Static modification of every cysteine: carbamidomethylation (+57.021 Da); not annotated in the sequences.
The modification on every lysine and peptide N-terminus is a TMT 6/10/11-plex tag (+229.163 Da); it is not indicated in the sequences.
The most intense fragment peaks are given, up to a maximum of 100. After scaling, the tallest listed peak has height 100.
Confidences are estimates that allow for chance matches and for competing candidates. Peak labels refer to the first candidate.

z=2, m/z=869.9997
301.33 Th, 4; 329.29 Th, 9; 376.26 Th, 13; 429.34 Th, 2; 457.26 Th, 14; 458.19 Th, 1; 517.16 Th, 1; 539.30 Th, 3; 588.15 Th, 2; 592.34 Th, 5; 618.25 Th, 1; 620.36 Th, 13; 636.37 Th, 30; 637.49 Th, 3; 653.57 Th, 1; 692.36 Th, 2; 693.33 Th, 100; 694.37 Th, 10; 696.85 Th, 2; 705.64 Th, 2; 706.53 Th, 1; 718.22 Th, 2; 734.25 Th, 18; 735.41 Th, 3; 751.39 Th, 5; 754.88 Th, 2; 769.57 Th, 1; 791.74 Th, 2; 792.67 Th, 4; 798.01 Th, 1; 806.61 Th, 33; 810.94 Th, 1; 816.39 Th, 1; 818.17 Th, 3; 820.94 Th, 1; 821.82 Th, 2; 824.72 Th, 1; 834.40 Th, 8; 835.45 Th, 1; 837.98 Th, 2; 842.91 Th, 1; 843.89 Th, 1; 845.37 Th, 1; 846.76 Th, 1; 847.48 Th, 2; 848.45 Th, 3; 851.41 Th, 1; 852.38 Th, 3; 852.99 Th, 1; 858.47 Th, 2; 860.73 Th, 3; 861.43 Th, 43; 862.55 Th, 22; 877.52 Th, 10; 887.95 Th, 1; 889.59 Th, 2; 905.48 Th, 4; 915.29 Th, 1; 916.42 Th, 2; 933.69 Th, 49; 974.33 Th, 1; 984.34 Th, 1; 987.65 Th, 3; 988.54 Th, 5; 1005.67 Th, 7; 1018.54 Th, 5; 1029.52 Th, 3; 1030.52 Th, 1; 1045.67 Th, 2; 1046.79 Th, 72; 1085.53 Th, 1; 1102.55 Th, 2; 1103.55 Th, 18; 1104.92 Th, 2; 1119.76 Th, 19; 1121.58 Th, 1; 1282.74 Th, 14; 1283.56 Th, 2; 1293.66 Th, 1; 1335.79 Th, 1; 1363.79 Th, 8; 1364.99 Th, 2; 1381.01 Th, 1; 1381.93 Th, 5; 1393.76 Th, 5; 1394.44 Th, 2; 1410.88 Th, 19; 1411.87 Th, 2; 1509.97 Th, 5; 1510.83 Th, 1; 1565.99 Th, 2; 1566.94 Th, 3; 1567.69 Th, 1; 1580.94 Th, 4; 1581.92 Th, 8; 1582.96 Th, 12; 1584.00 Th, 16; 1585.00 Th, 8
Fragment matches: a1 301.33, b1 329.29, y1 376.26, a2 429.34, b2 457.26, b2 isotope 458.19, y2 539.30, a3 592.34, b3 620.36, y3 636.37, y3 isotope 637.49, y4 693.33, y4 isotope 694.37, b4 734.25, b4 isotope 735.41, y5 806.61, prec-H2O++ 861.43, y6 877.52, a6 905.48, b6-NH3 916.42, b6 933.69, y7-H2O 987.65, y7-NH3 988.54, y7 1005.67, a7 1018.54, b7-NH3 1029.52, b7-NH3 isotope 1030.52, b7 1046.79, b8 1103.55, y8 1119.76, y9 1282.74, y9 isotope 1283.56, b10 1363.79, y10-NH3 1393.76, y10 1410.88, y10 isotope 1411.87
Peptide call: VQYNQAIGPYK - 99%
Precursor mass error: +1.7 ppm
Cleavages seen: 10 of 10
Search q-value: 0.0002
Stretches of unproven order: none

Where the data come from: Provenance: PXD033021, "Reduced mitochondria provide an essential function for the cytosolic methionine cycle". Material from Paratrimastix pyriformis was analysed. Protease: trypsin. Fragmentation: CID; instrument: Orbitrap Fusion. Fragment masses are of low resolution, good to about 0.5 m/z.